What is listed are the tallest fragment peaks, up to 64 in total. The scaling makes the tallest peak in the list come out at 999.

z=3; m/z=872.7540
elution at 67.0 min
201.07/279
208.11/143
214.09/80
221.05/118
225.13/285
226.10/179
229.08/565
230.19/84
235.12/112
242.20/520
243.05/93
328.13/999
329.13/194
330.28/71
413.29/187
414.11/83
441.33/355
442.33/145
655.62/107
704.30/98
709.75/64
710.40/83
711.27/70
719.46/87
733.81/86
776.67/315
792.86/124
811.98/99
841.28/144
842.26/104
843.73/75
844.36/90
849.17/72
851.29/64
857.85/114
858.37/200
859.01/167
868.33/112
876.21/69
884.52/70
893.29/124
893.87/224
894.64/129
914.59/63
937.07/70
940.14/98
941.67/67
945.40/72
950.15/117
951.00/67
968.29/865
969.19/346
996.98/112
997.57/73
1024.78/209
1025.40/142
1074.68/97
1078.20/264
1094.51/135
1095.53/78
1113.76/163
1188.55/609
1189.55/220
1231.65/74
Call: LQPMVLPQSEFDHPEKGDALYAM
Estimated confidence: 90%
Calculated mass: 2615.2400 Da
Error: +0.1 ppm
Backbone bonds with an ion: 9 of 22
Observed mass: 2615.240 Da
Specificity: one end was not made by the enzyme
Annotation:
968.29 → y17++
1188.55 → y21++
242.20 → b2
225.13 → b2-NH3
1025.40 → b18++
1094.51 → y10
221.05 → y2
868.33 → y8
811.98 → y14++
214.09 → a2
1095.53 → y10 iso1
1231.65 → y11
997.57 → y9
851.29 → y8-NH3

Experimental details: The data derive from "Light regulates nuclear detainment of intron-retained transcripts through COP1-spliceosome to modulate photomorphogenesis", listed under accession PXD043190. Origin (species): Arabidopsis thaliana. Experimental condition: genotype: DCS6 overexpression (YFP tag); treatment: immunoprecipitation bait DCS6 (YFP tag). The proteins had been digested by trypsin. Instrument: Orbitrap Fusion, HCD. Fragment tolerance: 0.5 m/z.